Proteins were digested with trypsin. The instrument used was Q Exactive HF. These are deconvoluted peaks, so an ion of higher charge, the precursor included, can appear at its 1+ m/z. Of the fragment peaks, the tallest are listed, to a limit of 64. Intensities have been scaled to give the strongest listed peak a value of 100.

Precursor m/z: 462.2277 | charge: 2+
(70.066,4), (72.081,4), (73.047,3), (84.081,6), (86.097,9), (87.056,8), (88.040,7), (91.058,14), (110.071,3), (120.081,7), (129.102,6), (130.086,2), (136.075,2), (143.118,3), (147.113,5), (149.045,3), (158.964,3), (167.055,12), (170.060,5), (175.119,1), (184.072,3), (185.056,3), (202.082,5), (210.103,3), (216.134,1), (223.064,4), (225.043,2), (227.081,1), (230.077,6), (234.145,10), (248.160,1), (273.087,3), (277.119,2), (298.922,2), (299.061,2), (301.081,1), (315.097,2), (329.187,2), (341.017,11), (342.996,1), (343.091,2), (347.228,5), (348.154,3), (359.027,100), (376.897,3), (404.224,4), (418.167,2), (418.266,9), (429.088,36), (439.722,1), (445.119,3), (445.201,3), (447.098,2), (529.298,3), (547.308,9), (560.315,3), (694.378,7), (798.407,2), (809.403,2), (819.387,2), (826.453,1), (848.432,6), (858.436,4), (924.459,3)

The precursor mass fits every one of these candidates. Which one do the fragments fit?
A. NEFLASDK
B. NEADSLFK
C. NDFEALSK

Best fit: C
b and y ions matched in the spectrum: 2 for A, 2 for B and 8 for C.

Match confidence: 0.99
Peaks accounted for: 147.113 y1, 234.145 y2, 347.228 y3, 418.266 y4, 547.308 y5, 694.378 y6, 809.403 y7, 230.077 b2, 129.102 y1-18, 130.086 y1-17, 216.134 y2-18, 529.298 y5-18, 87.056 a1, 202.082 a2, 348.154 int(FEA), 84.081 K-17 immonium, 86.097 L/I immonium, 88.040 D immonium, 120.081 F immonium